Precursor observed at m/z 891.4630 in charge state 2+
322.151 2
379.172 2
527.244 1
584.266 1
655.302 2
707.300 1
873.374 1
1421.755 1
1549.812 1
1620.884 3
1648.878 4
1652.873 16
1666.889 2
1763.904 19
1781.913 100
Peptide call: EPLSYTRFSLARQVD
Confidence: very likely
Mods: none
Chemical formula: C79H124N22O25
Error: +0.4 ppm
Share of listed intensity explained: 79%
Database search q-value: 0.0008
Observed mass: 1780.911 Da
Stretches of unproven order: P2-R12
Fragment matches:
- prec, 1781.913
- y14, 1652.873
- b14, 1648.878
- a14, 1620.884
- b12, 1421.755
- b13, 1549.812

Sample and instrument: Species listed for the study: Homo sapiens and Human immunodeficiency virus 1. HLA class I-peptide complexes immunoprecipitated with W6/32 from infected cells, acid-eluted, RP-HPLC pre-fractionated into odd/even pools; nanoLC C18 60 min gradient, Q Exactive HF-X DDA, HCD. Conditions of this sample: strain: CD4.221-C*12:02; material: B lymphoblastoid cells; treatment: HIV-1 NL4-3 PolV472A infection; genotype: virus Pol V472A mutant; time: 3 days post infection; extract: HLA class I peptides (W6/32 immunoprecipitation); fraction: odd fraction pool. No protease was added before measurement.